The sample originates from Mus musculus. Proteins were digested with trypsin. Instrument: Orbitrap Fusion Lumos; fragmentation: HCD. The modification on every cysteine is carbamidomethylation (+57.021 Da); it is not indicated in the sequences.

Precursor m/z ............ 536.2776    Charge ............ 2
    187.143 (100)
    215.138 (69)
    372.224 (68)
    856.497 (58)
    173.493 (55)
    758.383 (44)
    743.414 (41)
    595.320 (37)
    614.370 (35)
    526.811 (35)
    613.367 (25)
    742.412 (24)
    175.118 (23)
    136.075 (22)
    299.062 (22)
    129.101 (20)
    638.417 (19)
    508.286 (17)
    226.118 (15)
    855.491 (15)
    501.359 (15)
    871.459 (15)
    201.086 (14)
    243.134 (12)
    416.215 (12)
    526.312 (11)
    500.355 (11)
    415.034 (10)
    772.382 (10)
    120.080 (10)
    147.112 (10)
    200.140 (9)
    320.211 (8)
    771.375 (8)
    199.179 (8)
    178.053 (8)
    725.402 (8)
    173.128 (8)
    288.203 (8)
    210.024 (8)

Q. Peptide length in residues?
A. Residues: 9.

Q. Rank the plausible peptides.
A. EAIYSGYIR (confidence 99%)

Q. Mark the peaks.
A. 758.383 -> y6; 595.320 -> y5; 175.118 -> y1; 136.075 -> imm Y; 508.286 -> y4; 871.459 -> y7; 201.086 -> b2; 288.203 -> y2

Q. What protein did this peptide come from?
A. Structural maintenance of chromosomes flexible hinge domain-containing protein 1 (Smchd1, Q6P5D8), residues 280 to 288.

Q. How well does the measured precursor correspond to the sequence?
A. The m/z should be 536.2771 in theory, so the error is +0.9 ppm.

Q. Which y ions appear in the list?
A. y1, y2, y4, y5, y6 and y7.